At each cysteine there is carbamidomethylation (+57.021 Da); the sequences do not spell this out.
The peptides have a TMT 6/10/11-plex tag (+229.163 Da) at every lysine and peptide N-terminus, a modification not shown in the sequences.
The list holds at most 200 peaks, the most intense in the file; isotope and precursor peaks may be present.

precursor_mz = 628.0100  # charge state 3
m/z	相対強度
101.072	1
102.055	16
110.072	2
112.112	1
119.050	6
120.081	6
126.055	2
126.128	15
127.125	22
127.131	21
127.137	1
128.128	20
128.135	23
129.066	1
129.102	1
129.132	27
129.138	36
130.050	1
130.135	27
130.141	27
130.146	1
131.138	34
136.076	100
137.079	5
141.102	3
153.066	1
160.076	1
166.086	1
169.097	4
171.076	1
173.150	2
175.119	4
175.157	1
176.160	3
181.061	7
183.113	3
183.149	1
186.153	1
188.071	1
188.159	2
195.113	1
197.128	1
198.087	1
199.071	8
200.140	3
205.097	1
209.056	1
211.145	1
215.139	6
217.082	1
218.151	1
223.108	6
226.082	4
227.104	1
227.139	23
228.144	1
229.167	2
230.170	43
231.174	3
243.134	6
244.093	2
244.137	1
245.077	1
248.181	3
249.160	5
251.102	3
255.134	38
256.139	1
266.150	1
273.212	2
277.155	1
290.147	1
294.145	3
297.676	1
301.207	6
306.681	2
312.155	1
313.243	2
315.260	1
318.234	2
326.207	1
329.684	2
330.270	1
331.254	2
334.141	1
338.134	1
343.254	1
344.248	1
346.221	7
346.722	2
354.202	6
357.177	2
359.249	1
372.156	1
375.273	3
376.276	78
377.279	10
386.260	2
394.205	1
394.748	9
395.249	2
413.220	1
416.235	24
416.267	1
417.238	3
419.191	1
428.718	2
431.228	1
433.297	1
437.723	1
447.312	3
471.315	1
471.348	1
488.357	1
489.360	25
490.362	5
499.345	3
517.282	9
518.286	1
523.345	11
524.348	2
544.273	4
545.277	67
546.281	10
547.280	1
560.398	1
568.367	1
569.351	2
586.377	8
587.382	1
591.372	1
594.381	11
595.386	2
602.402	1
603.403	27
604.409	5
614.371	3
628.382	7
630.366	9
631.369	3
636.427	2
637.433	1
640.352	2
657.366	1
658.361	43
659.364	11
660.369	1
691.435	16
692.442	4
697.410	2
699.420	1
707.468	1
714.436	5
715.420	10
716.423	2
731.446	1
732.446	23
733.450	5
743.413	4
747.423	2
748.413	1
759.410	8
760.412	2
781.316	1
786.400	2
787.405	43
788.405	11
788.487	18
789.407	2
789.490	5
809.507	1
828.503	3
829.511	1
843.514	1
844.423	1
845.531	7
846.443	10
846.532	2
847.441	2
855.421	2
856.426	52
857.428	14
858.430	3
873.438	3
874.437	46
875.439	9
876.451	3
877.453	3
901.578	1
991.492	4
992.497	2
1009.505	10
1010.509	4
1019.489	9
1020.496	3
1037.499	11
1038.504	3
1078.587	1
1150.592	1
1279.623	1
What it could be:
- ADEIESYLENLK - 90%
Error: -2.9 ppm
Backbone bonds with an ion: 11 of 11
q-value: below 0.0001
Species: Mus musculus
Precursor neutral mass: 1881.008 Da
Stretches of unproven order: none
Ion assignments:
102.06: imm(E)
126.13: reporter
127.13: reporter
127.13: reporter
127.14: reporter
128.13: reporter
128.14: reporter
129.13: reporter
129.14: reporter
130.14: reporter
130.14: reporter
130.15: reporter
131.14: reporter
136.08: imm(Y)
137.08: imm(Y)+i
199.07: internal ES-H2O
215.14: internal EI-CO
217.08: internal ES
223.11: internal SY-CO
226.08: internal EN-H2O
230.17: whole tag
231.17: whole tag+i
243.13: internal EI
244.09: internal EN
244.14: internal EI+i
245.08: internal DE
249.16: internal YL-CO
251.10: internal SY
273.21: a1
277.16: internal YL
301.21: b1
357.18: internal LEN
359.25: y1-NH3
376.28: y1
377.28: y1+i
416.24: b2
417.24: b2+i
471.35: y2-H2O
489.36: y2
490.36: y2+i
517.28: a3
518.29: a3+i
545.28: b3
546.28: b3+i
547.28: b3+2i
586.38: y3-NH3
587.38: y3-NH3+i
603.40: y3
604.41: y3+i
630.37: a4
631.37: a4+i
640.35: b4-H2O
658.36: b4
659.36: b4+i
660.37: b4+2i
714.44: y4-H2O
715.42: y4-NH3
716.42: y4-NH3+i
732.45: y4
733.45: y4+i
759.41: a5
760.41: a5+i
787.41: b5
788.41: b5+i
789.41: b5+2i
828.50: y5-NH3
829.51: y5-NH3+i
845.53: y5
846.44: a6
846.53: y5+i
847.44: a6+i
856.43: b6-H2O
857.43: b6-H2O+i
858.43: b6-H2O+2i
874.44: b6
875.44: b6+i
1009.51: a7
1010.51: a7+i
1019.49: b7-H2O
1020.50: b7-H2O+i
1037.50: b7
1038.50: b7+i
1150.59: b8
1279.62: b9

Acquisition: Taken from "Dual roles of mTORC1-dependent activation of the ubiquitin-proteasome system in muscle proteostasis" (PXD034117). Taxonomy: Mus musculus. The sample: material: skeletal muscle. Digestion: trypsin. Instrument | Q Exactive HF.